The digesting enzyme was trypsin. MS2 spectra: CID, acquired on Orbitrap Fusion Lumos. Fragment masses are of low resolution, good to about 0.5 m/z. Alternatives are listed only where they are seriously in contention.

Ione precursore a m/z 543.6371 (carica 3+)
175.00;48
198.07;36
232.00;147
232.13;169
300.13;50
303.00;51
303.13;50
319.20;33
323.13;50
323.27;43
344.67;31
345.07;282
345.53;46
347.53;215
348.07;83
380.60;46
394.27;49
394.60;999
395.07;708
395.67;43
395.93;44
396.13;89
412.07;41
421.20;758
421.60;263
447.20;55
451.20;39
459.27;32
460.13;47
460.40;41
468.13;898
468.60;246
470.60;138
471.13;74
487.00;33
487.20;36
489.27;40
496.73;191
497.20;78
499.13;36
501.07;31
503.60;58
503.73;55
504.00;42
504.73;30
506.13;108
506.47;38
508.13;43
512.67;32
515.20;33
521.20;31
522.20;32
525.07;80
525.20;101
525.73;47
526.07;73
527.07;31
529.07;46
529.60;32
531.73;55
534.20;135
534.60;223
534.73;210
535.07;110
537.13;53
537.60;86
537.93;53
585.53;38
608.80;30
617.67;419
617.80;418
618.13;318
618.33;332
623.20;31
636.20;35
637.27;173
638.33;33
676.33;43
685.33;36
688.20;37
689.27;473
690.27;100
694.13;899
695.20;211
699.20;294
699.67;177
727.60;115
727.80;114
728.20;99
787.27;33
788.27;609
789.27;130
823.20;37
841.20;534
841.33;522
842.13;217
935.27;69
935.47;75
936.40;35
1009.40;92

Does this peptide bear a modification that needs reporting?
Yes, as follows: a TMTpro tag on the N-terminus and glutarylation on K8.

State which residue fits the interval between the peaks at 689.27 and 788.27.
The residue mass of valine (V) is 99.07, which matches the gap of 99.00.

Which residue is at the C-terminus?
R = arginine.

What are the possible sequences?
#1 [TMTpro]-ALEAVFGK[Glutaryl]YGR (confidence 90%)

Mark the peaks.
394.60  b5 2+
694.13  y5
468.13  b6 2+
421.20  y6 2+
395.07  y3
788.27  b5
841.20  y6
689.27  b4
617.67  b8 2+
699.20  b9 2+
347.53  y5 2+
695.20  y5 M+1
496.73  b7 2+
637.27  y4
232.13  y2
470.60  y7 2+
789.27  b5 M+1
727.60  b10 2+
506.13  y8 2+
690.27  b4 M+1
537.60  precursor-H2O 3+
935.47  b6
175.00  y1
489.27  b2
936.40  b6 M+1
638.33  y4 M+1

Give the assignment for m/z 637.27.
For m/z 637.27, the assignment is y4: the last 4 residues (KYGR), charge 1+.

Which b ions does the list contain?
b2, b4, b5, b6, b7, b8, b9 and b10.

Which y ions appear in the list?
y1, y2, y3, y4, y5, y6, y7 and y8.

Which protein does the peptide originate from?
RNA-binding motif protein, X chromosome (RBMX, P38159), residues 23 to 33.